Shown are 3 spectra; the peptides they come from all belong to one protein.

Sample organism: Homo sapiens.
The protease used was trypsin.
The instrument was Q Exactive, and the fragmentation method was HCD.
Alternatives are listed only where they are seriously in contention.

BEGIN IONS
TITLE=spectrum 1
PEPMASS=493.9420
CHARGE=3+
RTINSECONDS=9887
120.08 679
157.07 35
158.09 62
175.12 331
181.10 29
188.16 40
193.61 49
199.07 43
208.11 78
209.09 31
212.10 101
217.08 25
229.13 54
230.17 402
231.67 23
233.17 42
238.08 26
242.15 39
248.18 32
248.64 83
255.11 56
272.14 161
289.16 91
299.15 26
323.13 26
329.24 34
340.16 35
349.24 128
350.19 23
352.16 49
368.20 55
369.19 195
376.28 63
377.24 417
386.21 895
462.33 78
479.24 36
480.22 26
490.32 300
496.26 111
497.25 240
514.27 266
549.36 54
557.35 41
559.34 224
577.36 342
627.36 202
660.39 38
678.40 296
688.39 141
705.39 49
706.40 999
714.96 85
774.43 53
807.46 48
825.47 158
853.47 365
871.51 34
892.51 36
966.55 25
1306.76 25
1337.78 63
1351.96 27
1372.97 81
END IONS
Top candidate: [+229.1629]-FISEFLQPNR
P(correct): 0.99
Lower-ranked matches: none found
What each peak is: 120.08 (Imm-F); 158.09 (y1-NH3); 175.12 (y1); 193.61 (y3^2); 199.07 (int. SE-H2O); 212.10 (int. PN); 217.08 (int. SE); 230.17 (tag ion); 242.15 (int. LQ); 272.14 (y2-NH3); 289.16 (y2); 340.16 (int. QPN); 349.24 (a1); 368.20 (y3-H2O); 369.19 (y3-NH3); 377.24 (b1); 386.21 (y3); 462.33 (a2); 490.32 (b2); 496.26 (y4-H2O); 497.25 (y4-NH3); 514.27 (y4); 549.36 (a3); 559.34 (b3-H2O); 577.36 (b3); 627.36 (y5); 678.40 (a4); 688.39 (b4-H2O); 706.40 (b4); 774.43 (y6); 825.47 (a5); 853.47 (b5); 966.55 (b6)

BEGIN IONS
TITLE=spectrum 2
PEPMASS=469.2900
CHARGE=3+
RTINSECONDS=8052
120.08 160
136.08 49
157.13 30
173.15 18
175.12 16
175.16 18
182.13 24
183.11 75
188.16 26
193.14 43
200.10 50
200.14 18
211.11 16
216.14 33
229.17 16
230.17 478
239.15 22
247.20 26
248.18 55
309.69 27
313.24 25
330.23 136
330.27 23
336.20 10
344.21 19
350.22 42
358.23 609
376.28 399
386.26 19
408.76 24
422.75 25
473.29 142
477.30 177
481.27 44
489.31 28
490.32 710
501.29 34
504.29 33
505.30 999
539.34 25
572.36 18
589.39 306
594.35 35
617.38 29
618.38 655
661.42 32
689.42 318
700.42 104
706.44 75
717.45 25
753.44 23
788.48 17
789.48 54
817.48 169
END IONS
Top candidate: [+229.1629]-QFLAQVNK[+229.1629]
P(correct): 0.99
Lower-ranked matches: none found
What each peak is: 120.08 (Imm-F); 200.10 (int. AQ); 230.17 (tag ion); 330.23 (a1); 358.23 (b1); 376.28 (y1); 473.29 (y2-NH3); 477.30 (a2); 490.32 (y2); 505.30 (b2); 572.36 (y3-NH3); 589.39 (y3); 618.38 (b3); 661.42 (a4); 689.42 (b4); 700.42 (y4-NH3); 717.45 (y4); 788.48 (y5); 789.48 (a5); 817.48 (b5)

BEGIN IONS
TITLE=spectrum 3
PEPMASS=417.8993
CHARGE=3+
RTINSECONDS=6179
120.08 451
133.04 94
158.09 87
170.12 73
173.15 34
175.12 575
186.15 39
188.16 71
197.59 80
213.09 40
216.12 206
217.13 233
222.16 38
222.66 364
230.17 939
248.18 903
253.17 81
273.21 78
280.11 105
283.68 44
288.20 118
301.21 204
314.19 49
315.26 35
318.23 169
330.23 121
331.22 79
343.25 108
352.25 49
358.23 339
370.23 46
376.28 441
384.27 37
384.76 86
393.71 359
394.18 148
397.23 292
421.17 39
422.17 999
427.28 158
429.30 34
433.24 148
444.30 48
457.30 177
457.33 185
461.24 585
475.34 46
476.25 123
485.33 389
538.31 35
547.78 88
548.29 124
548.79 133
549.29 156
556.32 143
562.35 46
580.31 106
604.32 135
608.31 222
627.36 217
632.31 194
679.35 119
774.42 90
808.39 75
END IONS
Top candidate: [+229.1629]-AC[+57.0215]FAELRR
P(correct): 0.99
Lower-ranked matches: none found
What each peak is: 120.08 (Imm-F); 133.04 (Imm-C(cam)); 158.09 (y1-NH3); 175.12 (y1); 222.66 (y3^2); 230.17 (tag ion); 273.21 (a1); 301.21 (b1); 314.19 (y2-NH3); 331.22 (y2); 427.28 (y3-NH3); 433.24 (a2); 444.30 (y3); 461.24 (b2); 476.25 (y7^2); 556.32 (y4-NH3); 580.31 (a3); 608.31 (b3); 627.36 (y5-NH3); 679.35 (b4); 774.42 (y6-NH3); 808.39 (b5)

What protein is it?
2'-5'-oligoadenylate synthase 3 (OAS3, Q9Y6K5).

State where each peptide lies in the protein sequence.
ACFAELRR (581-588), FISEFLQPNR (758-767), QFLAQVNK (768-775).

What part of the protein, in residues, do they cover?
2% coverage, from 26 of 1087 residues.